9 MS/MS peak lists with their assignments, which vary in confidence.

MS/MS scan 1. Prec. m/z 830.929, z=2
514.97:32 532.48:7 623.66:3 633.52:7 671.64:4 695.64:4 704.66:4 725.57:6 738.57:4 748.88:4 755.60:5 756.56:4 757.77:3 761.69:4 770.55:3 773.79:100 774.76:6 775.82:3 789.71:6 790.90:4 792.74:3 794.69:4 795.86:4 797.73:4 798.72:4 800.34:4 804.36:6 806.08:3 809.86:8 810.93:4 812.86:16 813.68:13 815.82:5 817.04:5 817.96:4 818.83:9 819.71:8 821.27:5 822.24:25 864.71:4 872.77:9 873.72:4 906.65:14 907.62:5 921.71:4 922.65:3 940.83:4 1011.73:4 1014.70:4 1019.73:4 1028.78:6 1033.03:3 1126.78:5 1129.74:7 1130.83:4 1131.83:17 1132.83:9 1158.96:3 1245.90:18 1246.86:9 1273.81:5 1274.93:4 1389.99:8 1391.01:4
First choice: DGVVFDRPNEFLPR
Reliability: 85%
Alternatives: anything else (15%)
Intensity explained: 46%
Protein's organism: Selaginella moellendorffii
Residues whose order the peaks leave open: G2-D6, P8-E10, F11-R14
Labelled peaks:
514.97 32 y8(2+)
532.48 7 y4
623.66 3 unassigned
633.52 7 b6
671.64 4 unassigned
695.64 4 unassigned
704.66 4 unassigned
725.57 6 unassigned
738.57 4 unassigned
748.88 4 unassigned
755.60 5 unassigned
756.56 4 unassigned
757.77 3 unassigned
761.69 4 unassigned
770.55 3 unassigned
773.79 100 y13(2+)
774.76 6 unassigned
775.82 3 unassigned
789.71 6 b7
790.90 4 b7 M+1
792.74 3 unassigned
794.69 4 unassigned
795.86 4 unassigned
797.73 4 unassigned
798.72 4 unassigned
800.34 4 unassigned
804.36 6 unassigned
806.08 3 unassigned
809.86 8 unassigned
810.93 4 unassigned
812.86 16 unassigned
813.68 13 unassigned
815.82 5 unassigned
817.04 5 unassigned
817.96 4 unassigned
818.83 9 unassigned
819.71 8 unassigned
821.27 5 unassigned
822.24 25 precursor-H2O(2+)
864.71 4 unassigned
872.77 9 y7
873.72 4 y7 M+1
906.65 14 unassigned
907.62 5 unassigned
921.71 4 unassigned
922.65 3 unassigned
940.83 4 unassigned
1011.73 4 y8-NH3
1014.70 4 unassigned
1019.73 4 unassigned
1028.78 6 y8
1033.03 3 unassigned
1126.78 5 y9-NH3
1129.74 7 b10
1130.83 4 b10 M+1
1131.83 17 unassigned
1132.83 9 unassigned
1158.96 3 unassigned
1245.90 18 unassigned
1246.86 9 unassigned
1273.81 5 y10-NH3
1274.93 4 y10-NH3 M+1
1389.99 8 y11 or b12
1391.01 4 unassigned

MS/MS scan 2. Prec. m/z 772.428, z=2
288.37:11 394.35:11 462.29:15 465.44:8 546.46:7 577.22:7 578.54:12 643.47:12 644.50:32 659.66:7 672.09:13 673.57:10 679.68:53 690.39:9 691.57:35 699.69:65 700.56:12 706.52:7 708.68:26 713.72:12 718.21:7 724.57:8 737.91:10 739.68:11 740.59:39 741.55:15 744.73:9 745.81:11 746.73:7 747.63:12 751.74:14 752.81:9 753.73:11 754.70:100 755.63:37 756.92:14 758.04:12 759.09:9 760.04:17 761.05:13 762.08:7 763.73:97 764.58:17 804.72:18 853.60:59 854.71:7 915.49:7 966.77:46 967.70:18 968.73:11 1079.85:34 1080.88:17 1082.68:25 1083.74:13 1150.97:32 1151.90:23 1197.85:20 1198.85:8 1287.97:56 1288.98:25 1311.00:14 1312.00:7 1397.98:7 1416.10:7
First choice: KQHALIIYDDLSK
Reliability: 99%
Intensity explained: 60%
Protein's organism: Selaginella moellendorffii
Residues whose order the peaks leave open: Y8-D9, S12-K13
Labelled peaks:
288.37 11 unassigned
394.35 11 b3
462.29 15 y4
465.44 8 b4
546.46 7 unassigned
577.22 7 unassigned
578.54 12 b5
643.47 12 unassigned
644.50 32 y11(2+)
659.66 7 unassigned
672.09 13 unassigned
673.57 10 b6-H2O
679.68 53 unassigned
690.39 9 unassigned
691.57 35 b6
699.69 65 b12(2+) or y12-H2O(2+)
700.56 12 unassigned
706.52 7 unassigned
708.68 26 y12(2+)
713.72 12 unassigned
718.21 7 unassigned
724.57 8 unassigned
737.91 10 unassigned
739.68 11 unassigned
740.59 39 y6
741.55 15 y6 M+1
744.73 9 unassigned
745.81 11 unassigned
746.73 7 unassigned
747.63 12 unassigned
751.74 14 unassigned
752.81 9 unassigned
753.73 11 unassigned
754.70 100 unassigned
755.63 37 unassigned
756.92 14 unassigned
758.04 12 unassigned
759.09 9 unassigned
760.04 17 unassigned
761.05 13 unassigned
762.08 7 unassigned
763.73 97 precursor-H2O(2+)
764.58 17 unassigned
804.72 18 b7
853.60 59 y7
854.71 7 y7 M+1
915.49 7 unassigned
966.77 46 y8
967.70 18 unassigned
968.73 11 unassigned
1079.85 34 y9
1080.88 17 y9 M+1
1082.68 25 b9
1083.74 13 b9 M+1
1150.97 32 y10
1151.90 23 y10 M+1
1197.85 20 b10
1198.85 8 b10 M+1
1287.97 56 y11
1288.98 25 y11 M+1
1311.00 14 b11
1312.00 7 b11 M+1
1397.98 7 unassigned
1416.10 7 y12

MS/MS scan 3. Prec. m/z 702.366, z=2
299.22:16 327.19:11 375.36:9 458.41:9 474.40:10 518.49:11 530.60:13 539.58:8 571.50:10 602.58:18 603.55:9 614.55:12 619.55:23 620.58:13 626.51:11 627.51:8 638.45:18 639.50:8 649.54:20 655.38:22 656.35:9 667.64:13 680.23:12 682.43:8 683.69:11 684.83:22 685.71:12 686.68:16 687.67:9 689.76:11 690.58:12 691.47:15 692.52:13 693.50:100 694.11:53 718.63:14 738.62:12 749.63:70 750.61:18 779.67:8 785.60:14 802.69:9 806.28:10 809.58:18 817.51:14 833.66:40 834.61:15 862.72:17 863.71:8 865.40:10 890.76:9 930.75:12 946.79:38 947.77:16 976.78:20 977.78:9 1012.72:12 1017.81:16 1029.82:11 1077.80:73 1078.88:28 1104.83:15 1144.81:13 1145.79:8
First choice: YYTNLFQVDIK
Reliability: 99%
Intensity explained: 45%
Protein's organism: Selaginella moellendorffii
Residues whose order the peaks leave open: I10-K11
Labelled peaks:
299.22 16 unassigned
327.19 11 b2
375.36 9 y3 or y6(2+)
458.41 9 unassigned
474.40 10 y4
518.49 11 unassigned
530.60 13 unassigned
539.58 8 y9(2+)
571.50 10 unassigned
602.58 18 y5
603.55 9 unassigned
614.55 12 unassigned
619.55 23 unassigned
620.58 13 unassigned
626.51 11 unassigned
627.51 8 unassigned
638.45 18 b5-NH3
639.50 8 b5-NH3 M+1
649.54 20 unassigned
655.38 22 unassigned
656.35 9 unassigned
667.64 13 unassigned
680.23 12 unassigned
682.43 8 unassigned
683.69 11 unassigned
684.83 22 unassigned
685.71 12 unassigned
686.68 16 unassigned
687.67 9 unassigned
689.76 11 unassigned
690.58 12 unassigned
691.47 15 unassigned
692.52 13 unassigned
693.50 100 precursor-H2O(2+)
694.11 53 unassigned
718.63 14 unassigned
738.62 12 unassigned
749.63 70 y6
750.61 18 y6 M+1
779.67 8 unassigned
785.60 14 b6-NH3
802.69 9 b6
806.28 10 unassigned
809.58 18 unassigned
817.51 14 unassigned
833.66 40 unassigned
834.61 15 unassigned
862.72 17 y7
863.71 8 y7 M+1
865.40 10 unassigned
890.76 9 unassigned
930.75 12 b7
946.79 38 unassigned
947.77 16 unassigned
976.78 20 y8
977.78 9 y8 M+1
1012.72 12 b8-NH3
1017.81 16 unassigned
1029.82 11 b8
1077.80 73 y9
1078.88 28 y9 M+1
1104.83 15 unassigned
1144.81 13 b9
1145.79 8 b9 M+1

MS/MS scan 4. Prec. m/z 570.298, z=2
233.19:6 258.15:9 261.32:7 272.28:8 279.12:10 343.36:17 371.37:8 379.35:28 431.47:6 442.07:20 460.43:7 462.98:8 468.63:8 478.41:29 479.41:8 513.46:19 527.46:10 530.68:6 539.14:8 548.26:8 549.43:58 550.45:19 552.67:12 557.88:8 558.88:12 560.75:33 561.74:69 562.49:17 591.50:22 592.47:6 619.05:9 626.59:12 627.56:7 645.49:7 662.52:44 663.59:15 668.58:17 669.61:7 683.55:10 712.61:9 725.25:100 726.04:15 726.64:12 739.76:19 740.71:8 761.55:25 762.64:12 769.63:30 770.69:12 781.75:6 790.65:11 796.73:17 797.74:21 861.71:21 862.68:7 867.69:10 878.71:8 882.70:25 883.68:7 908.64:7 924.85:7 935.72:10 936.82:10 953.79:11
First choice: YDAQIAVFGR
Reliability: 99%
Intensity explained: 38%
Residues whose order the peaks leave open: Y1-D2, A6-V7, G9-R10
Labelled peaks:
233.19 6 unassigned
258.15 9 unassigned
261.32 7 b2-H2O
272.28 8 unassigned
279.12 10 b2
343.36 17 unassigned
371.37 8 unassigned
379.35 28 y3
431.47 6 y8(2+)
442.07 20 unassigned
460.43 7 unassigned
462.98 8 unassigned
468.63 8 unassigned
478.41 29 y4 or b4
479.41 8 unassigned
513.46 19 unassigned
527.46 10 unassigned
530.68 6 unassigned
539.14 8 unassigned
548.26 8 unassigned
549.43 58 y5
550.45 19 y5 M+1
552.67 12 unassigned
557.88 8 unassigned
558.88 12 unassigned
560.75 33 unassigned
561.74 69 precursor-H2O(2+)
562.49 17 unassigned
591.50 22 b5
592.47 6 b5 M+1
619.05 9 unassigned
626.59 12 unassigned
627.56 7 unassigned
645.49 7 unassigned
662.52 44 y6
663.59 15 y6 M+1
668.58 17 unassigned
669.61 7 unassigned
683.55 10 unassigned
712.61 9 unassigned
725.25 100 unassigned
726.04 15 unassigned
726.64 12 unassigned
739.76 19 unassigned
740.71 8 unassigned
761.55 25 b7
762.64 12 b7 M+1
769.63 30 unassigned
770.69 12 unassigned
781.75 6 unassigned
790.65 11 y7
796.73 17 unassigned
797.74 21 unassigned
861.71 21 y8
862.68 7 y8 M+1
867.69 10 unassigned
878.71 8 unassigned
882.70 25 unassigned
883.68 7 unassigned
908.64 7 b8
924.85 7 unassigned
935.72 10 unassigned
936.82 10 unassigned
953.79 11 unassigned

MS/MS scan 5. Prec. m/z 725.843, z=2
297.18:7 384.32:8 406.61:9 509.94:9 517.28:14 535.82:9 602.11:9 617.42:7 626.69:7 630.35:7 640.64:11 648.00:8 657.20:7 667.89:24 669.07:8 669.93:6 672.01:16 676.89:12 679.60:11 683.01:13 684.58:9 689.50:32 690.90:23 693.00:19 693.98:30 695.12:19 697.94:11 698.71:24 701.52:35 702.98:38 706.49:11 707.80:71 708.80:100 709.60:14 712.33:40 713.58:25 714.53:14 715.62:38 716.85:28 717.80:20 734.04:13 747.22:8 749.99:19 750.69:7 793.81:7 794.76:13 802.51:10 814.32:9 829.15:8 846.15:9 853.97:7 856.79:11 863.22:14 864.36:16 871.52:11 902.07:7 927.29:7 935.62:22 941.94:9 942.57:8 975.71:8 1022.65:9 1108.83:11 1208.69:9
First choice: ENVSSANSGQATSAK
Reliability: 65%
Alternatives: SFTDQGTSQVHSR selected as M+1 (5%); anything else (30%)
Another sequence also explains some of the peaks.
Labelled peaks for the first candidate:
297.18 7 unassigned
384.32 8 unassigned
406.61 9 unassigned
509.94 9 unassigned
517.28 14 b5
535.82 9 unassigned
602.11 9 unassigned
617.42 7 unassigned
626.69 7 unassigned
630.35 7 unassigned
640.64 11 unassigned
648.00 8 unassigned
657.20 7 unassigned
667.89 24 unassigned
669.07 8 unassigned
669.93 6 unassigned
672.01 16 unassigned
676.89 12 unassigned
679.60 11 unassigned
683.01 13 unassigned
684.58 9 unassigned
689.50 32 unassigned
690.90 23 unassigned
693.00 19 unassigned
693.98 30 unassigned
695.12 19 unassigned
697.94 11 unassigned
698.71 24 unassigned
701.52 35 unassigned
702.98 38 unassigned
706.49 11 unassigned
707.80 71 unassigned
708.80 100 unassigned
709.60 14 unassigned
712.33 40 unassigned
713.58 25 unassigned
714.53 14 unassigned
715.62 38 unassigned
716.85 28 unassigned
717.80 20 unassigned
734.04 13 unassigned
747.22 8 unassigned
749.99 19 unassigned
750.69 7 unassigned
793.81 7 unassigned
794.76 13 unassigned
802.51 10 unassigned
814.32 9 unassigned
829.15 8 unassigned
846.15 9 unassigned
853.97 7 unassigned
856.79 11 unassigned
863.22 14 y9
864.36 16 unassigned
871.52 11 unassigned
902.07 7 unassigned
927.29 7 unassigned
935.62 22 unassigned
941.94 9 unassigned
942.57 8 unassigned
975.71 8 unassigned
1022.65 9 unassigned
1108.83 11 unassigned
1208.69 9 unassigned

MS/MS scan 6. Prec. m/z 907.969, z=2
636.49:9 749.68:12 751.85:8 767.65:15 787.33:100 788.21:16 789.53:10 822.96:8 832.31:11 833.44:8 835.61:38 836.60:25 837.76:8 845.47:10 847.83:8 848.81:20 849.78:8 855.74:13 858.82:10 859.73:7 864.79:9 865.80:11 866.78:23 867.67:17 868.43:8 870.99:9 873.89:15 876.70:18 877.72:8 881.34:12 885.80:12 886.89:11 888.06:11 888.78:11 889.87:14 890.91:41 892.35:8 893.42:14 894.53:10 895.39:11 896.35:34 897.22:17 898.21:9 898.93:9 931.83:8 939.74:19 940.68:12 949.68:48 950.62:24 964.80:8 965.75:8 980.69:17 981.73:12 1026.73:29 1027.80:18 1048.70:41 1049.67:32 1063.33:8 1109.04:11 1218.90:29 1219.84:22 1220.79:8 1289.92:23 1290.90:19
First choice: EIPSVAGIVNPGSDGFQK
Reliability: 45%
Alternatives: ELPSVAGIVNPGSDGFQK (45%)
These differ only by I and L, which have the same mass.
Labelled peaks for the first candidate:
636.49 9 unassigned
749.68 12 b8-H2O
751.85 8 unassigned
767.65 15 b8
787.33 100 y16(2+)
788.21 16 unassigned
789.53 10 unassigned
822.96 8 unassigned
832.31 11 unassigned
833.44 8 unassigned
835.61 38 y8
836.60 25 y8 M+1
837.76 8 unassigned
845.47 10 unassigned
847.83 8 unassigned
848.81 20 unassigned
849.78 8 unassigned
855.74 13 unassigned
858.82 10 unassigned
859.73 7 unassigned
864.79 9 unassigned
865.80 11 unassigned
866.78 23 b9
867.67 17 unassigned
868.43 8 unassigned
870.99 9 unassigned
873.89 15 unassigned
876.70 18 unassigned
877.72 8 unassigned
881.34 12 unassigned
885.80 12 unassigned
886.89 11 unassigned
888.06 11 unassigned
888.78 11 unassigned
889.87 14 unassigned
890.91 41 unassigned
892.35 8 unassigned
893.42 14 unassigned
894.53 10 unassigned
895.39 11 unassigned
896.35 34 unassigned
897.22 17 unassigned
898.21 9 unassigned
898.93 9 unassigned
931.83 8 unassigned
939.74 19 unassigned
940.68 12 unassigned
949.68 48 y9
950.62 24 y9 M+1
964.80 8 unassigned
965.75 8 unassigned
980.69 17 b10
981.73 12 b10 M+1
1026.73 29 unassigned
1027.80 18 unassigned
1048.70 41 y10
1049.67 32 y10 M+1
1063.33 8 unassigned
1109.04 11 unassigned
1218.90 29 y12
1219.84 22 y12 M+1
1220.79 8 unassigned
1289.92 23 y13
1290.90 19 y13 M+1

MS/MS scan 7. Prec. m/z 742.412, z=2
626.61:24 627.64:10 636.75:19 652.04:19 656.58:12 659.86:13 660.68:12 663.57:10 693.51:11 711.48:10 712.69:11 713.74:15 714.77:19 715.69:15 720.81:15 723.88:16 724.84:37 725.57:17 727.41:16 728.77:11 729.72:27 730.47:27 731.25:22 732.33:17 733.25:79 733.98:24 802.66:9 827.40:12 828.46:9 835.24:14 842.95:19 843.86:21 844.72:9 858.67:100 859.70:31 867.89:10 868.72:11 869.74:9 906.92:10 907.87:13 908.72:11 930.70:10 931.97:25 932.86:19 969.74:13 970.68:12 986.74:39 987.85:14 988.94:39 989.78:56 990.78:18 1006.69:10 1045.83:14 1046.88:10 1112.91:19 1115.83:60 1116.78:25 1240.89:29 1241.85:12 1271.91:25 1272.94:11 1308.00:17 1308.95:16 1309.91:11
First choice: LVGVEQPFELQPK
Reliability: 99%
Intensity explained: 39%
Residues whose order the peaks leave open: L1-V2, G3-V4, P7-L10, P12-K13
Labelled peaks:
626.61 24 b6
627.64 10 b6 M+1
636.75 19 y11(2+)
652.04 19 unassigned
656.58 12 unassigned
659.86 13 unassigned
660.68 12 unassigned
663.57 10 unassigned
693.51 11 unassigned
711.48 10 unassigned
712.69 11 unassigned
713.74 15 unassigned
714.77 19 unassigned
715.69 15 unassigned
720.81 15 unassigned
723.88 16 unassigned
724.84 37 unassigned
725.57 17 unassigned
727.41 16 unassigned
728.77 11 unassigned
729.72 27 unassigned
730.47 27 unassigned
731.25 22 unassigned
732.33 17 unassigned
733.25 79 precursor-H2O(2+)
733.98 24 unassigned
802.66 9 unassigned
827.40 12 unassigned
828.46 9 unassigned
835.24 14 unassigned
842.95 19 unassigned
843.86 21 unassigned
844.72 9 unassigned
858.67 100 y7
859.70 31 y7 M+1
867.89 10 unassigned
868.72 11 unassigned
869.74 9 unassigned
906.92 10 unassigned
907.87 13 unassigned
908.72 11 unassigned
930.70 10 unassigned
931.97 25 unassigned
932.86 19 unassigned
969.74 13 y8-NH3
970.68 12 unassigned
986.74 39 y8
987.85 14 y8 M+1
988.94 39 unassigned
989.78 56 unassigned
990.78 18 unassigned
1006.69 10 unassigned
1045.83 14 unassigned
1046.88 10 unassigned
1112.91 19 b10
1115.83 60 y9
1116.78 25 y9 M+1
1240.89 29 b11
1241.85 12 b11 M+1
1271.91 25 y11
1272.94 11 y11 M+1
1308.00 17 unassigned
1308.95 16 unassigned
1309.91 11 unassigned

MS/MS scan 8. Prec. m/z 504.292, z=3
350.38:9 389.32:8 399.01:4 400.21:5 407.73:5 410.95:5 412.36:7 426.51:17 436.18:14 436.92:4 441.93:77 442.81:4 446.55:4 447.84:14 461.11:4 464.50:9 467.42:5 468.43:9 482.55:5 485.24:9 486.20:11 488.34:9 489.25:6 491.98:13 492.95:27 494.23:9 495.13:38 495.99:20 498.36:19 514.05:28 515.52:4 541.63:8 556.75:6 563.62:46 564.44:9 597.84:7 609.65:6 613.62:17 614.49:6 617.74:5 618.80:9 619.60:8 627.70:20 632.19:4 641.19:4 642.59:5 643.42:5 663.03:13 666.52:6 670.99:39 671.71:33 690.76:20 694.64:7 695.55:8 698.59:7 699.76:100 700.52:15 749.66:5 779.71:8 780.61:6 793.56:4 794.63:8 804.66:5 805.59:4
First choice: LGSQVVLDALDKPR
Reliability: 99%
Intensity explained: 33%
Residues whose order the peaks leave open: L7-D8, A9-D11, K12-R14
Labelled peaks:
350.38 9 y6(2+)
389.32 8 unassigned
399.01 4 unassigned
400.21 5 y3
407.73 5 unassigned
410.95 5 unassigned
412.36 7 unassigned
426.51 17 unassigned
436.18 14 unassigned
436.92 4 unassigned
441.93 77 unassigned
442.81 4 unassigned
446.55 4 unassigned
447.84 14 y12(3+)
461.11 4 unassigned
464.50 9 y8(2+)
467.42 5 unassigned
468.43 9 unassigned
482.55 5 unassigned
485.24 9 b5
486.20 11 unassigned
488.34 9 unassigned
489.25 6 unassigned
491.98 13 unassigned
492.95 27 unassigned
494.23 9 unassigned
495.13 38 unassigned
495.99 20 unassigned
498.36 19 unassigned
514.05 28 y9(2+)
515.52 4 unassigned
541.63 8 unassigned
556.75 6 unassigned
563.62 46 y10(2+)
564.44 9 unassigned
597.84 7 unassigned
609.65 6 unassigned
613.62 17 unassigned
614.49 6 unassigned
617.74 5 unassigned
618.80 9 unassigned
619.60 8 unassigned
627.70 20 y11(2+)
632.19 4 unassigned
641.19 4 unassigned
642.59 5 unassigned
643.42 5 unassigned
663.03 13 unassigned
666.52 6 unassigned
670.99 39 y12(2+)
671.71 33 unassigned
690.76 20 unassigned
694.64 7 unassigned
695.55 8 unassigned
698.59 7 unassigned
699.76 100 y13(2+)
700.52 15 unassigned
749.66 5 unassigned
779.71 8 unassigned
780.61 6 unassigned
793.56 4 unassigned
794.63 8 unassigned
804.66 5 unassigned
805.59 4 unassigned

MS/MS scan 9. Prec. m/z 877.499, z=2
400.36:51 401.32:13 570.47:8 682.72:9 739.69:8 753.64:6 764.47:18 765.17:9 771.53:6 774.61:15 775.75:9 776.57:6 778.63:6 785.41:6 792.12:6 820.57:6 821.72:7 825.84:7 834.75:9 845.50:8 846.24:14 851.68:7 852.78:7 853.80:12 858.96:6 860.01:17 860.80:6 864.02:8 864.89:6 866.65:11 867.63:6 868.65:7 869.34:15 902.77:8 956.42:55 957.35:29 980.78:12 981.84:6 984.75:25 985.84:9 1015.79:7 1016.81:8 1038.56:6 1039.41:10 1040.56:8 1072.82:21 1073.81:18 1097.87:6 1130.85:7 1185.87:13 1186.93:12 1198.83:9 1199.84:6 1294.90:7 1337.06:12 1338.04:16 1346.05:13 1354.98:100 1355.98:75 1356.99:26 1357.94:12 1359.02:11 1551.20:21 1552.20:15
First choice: ILGLGDLGLQGM[Oxidation]GIPVGK
Reliability: 65%
Alternatives: ILGLGDLGIQGM[Oxidation]GIPVGK (35%)
These differ only by I and L, which have the same mass.
Labelled peaks for the first candidate:
400.36 51 y4
401.32 13 y4 M+1
570.47 8 y6
682.72 9 b7
739.69 8 b8
753.64 6 unassigned
764.47 18 unassigned
765.17 9 unassigned
771.53 6 unassigned
774.61 15 y8
775.75 9 y8 M+1
776.57 6 unassigned
778.63 6 unassigned
785.41 6 unassigned
792.12 6 unassigned
820.57 6 unassigned
821.72 7 unassigned
825.84 7 unassigned
834.75 9 b9-H2O
845.50 8 unassigned
846.24 14 unassigned
851.68 7 unassigned
852.78 7 unassigned
853.80 12 unassigned
858.96 6 unassigned
860.01 17 unassigned
860.80 6 unassigned
864.02 8 unassigned
864.89 6 unassigned
866.65 11 unassigned
867.63 6 unassigned
868.65 7 precursor-H2O(2+)
869.34 15 unassigned
902.77 8 y9
956.42 55 unassigned
957.35 29 unassigned
980.78 12 b10
981.84 6 b10 M+1
984.75 25 unassigned
985.84 9 unassigned
1015.79 7 y10
1016.81 8 unassigned
1038.56 6 unassigned
1039.41 10 unassigned
1040.56 8 unassigned
1072.82 21 y11
1073.81 18 y11 M+1
1097.87 6 unassigned
1130.85 7 unassigned
1185.87 13 y12
1186.93 12 y12 M+1
1198.83 9 unassigned
1199.84 6 unassigned
1294.90 7 unassigned
1337.06 12 unassigned
1338.04 16 unassigned
1346.05 13 unassigned
1354.98 100 b14
1355.98 75 b14 M+1
1356.99 26 unassigned
1357.94 12 y14
1359.02 11 y14 M+1
1551.20 21 unassigned
1552.20 15 unassigned

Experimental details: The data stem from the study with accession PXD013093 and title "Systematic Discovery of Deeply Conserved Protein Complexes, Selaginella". Organism of origin: Selaginella moellendorffii. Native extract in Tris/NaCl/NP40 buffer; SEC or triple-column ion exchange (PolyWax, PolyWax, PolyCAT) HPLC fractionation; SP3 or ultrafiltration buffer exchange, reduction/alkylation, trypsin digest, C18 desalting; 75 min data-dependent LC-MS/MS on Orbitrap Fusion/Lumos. Protease used: trypsin. The measurements were made on Orbitrap Fusion Lumos. MS2 resolution: low (0.5 m/z tolerance).